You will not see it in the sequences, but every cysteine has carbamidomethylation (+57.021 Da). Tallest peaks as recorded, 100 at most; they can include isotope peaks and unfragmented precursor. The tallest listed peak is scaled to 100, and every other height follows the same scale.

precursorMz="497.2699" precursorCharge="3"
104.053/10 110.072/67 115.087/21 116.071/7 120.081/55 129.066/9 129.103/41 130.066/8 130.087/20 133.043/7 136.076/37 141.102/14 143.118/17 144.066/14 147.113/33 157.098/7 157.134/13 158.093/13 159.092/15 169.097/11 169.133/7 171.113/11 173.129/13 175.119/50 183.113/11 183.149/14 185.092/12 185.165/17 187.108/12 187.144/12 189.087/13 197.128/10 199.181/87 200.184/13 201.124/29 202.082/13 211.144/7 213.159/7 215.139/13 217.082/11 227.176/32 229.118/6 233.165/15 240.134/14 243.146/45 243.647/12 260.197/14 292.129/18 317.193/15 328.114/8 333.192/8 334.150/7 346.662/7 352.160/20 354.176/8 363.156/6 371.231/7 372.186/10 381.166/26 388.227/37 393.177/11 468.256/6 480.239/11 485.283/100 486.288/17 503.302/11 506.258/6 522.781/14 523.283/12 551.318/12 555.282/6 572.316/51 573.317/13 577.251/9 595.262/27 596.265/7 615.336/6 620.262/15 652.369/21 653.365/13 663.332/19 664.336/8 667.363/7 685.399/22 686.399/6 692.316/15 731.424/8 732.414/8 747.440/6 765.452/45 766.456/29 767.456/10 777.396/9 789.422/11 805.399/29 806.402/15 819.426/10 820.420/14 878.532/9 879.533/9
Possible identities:
* GWHVDPLLSPAAAR	confident, 99%
PTMs: none
Formula: C68H104N20O18
Theoretical neutral mass: 1488.7837 Da
Error: +2.8 ppm
Bonds covered: 10 of 13
Precursor neutral mass: 1488.788 Da
Residues whose order the peaks leave open: G1-H3
Fragment annotation:
485.283 y5
110.072 imm(H)
572.316 y6
175.119 y1
243.146 y5(2+)
388.227 y4
805.399 b7
595.262 b5
381.166 b3
685.399 y7
352.160 internal HVD
486.288 y5 13C
159.092 imm(W)
692.316 b6
317.193 y3
806.402 b7 13C
240.134 internal PAA
158.093 y1-NH3
573.317 y6 13C
243.647 y5(2+) 13C
480.239 b4
577.251 b5-H2O
596.265 b5 13C
346.662 b6(2+)
468.256 y5-NH3
686.399 y7 13C
363.156 b3-H2O
615.336 y12-NH3(2+)

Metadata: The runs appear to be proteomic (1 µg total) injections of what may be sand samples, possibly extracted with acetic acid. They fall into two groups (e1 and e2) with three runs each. Proteins were cut into peptides with trypsin. For these spectra the fragmentation method was HCD.